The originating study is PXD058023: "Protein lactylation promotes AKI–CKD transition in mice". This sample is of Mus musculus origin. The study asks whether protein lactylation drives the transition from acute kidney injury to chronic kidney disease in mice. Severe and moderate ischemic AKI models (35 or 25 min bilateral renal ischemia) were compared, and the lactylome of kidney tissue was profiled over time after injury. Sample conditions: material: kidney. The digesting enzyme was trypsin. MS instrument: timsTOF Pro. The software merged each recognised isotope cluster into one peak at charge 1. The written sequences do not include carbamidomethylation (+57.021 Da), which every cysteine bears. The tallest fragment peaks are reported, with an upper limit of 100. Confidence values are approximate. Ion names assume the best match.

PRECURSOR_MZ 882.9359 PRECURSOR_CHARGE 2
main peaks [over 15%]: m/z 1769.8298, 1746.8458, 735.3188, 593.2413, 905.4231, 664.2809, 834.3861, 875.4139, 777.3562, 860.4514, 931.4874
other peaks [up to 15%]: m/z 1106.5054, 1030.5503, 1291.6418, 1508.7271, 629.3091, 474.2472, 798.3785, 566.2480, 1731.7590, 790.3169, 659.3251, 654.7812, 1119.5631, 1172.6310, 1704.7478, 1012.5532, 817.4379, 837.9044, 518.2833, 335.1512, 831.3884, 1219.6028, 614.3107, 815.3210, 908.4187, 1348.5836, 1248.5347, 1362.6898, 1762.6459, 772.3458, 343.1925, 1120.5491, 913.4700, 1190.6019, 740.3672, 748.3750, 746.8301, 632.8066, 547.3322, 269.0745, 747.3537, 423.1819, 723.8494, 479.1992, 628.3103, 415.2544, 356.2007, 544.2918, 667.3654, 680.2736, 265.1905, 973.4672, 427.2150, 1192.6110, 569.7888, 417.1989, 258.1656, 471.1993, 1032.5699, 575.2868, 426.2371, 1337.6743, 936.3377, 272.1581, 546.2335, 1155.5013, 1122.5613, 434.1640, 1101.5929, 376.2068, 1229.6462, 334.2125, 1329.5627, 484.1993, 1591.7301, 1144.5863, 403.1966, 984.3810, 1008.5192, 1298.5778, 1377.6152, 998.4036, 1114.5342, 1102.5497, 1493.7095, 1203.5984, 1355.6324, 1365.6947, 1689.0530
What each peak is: b3 = 272.1581, y2 = 335.1512, b4 = 403.1966, b5 = 474.2472, b6 = 575.2868, y5 = 593.2413, b7-H2O = 628.3103, y6 = 664.2809, y7 = 735.3188, y14(2+) = 747.3537, y8 = 834.3861, b8 = 860.4514, y9 = 905.4231, b9-H2O = 913.4700, b9 = 931.4874, b10-H2O = 1012.5532, b10 = 1030.5503, b11 = 1101.5929, y10-NH3 = 1102.5497, y10 = 1119.5631, b12 = 1172.6310, y11 = 1190.6019, b13 = 1229.6462, y12 = 1291.6418, y13 = 1362.6898, y14 = 1493.7095
Rank 1: GITMATAK[+86.0368]AVAAGNSCR (probable)
PTMs: hydroxyisobutyrylation on K8
Chemical formula: C71H125N23O25S2
Monoisotopic mass: 1763.8658 Da
Mass error: -4.9 ppm
Intensity explained: 37%
Backbone bonds with an ion: 12 of 16
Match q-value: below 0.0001
Order not shown by the fragments: G1-T3, N14-S15, C16-R17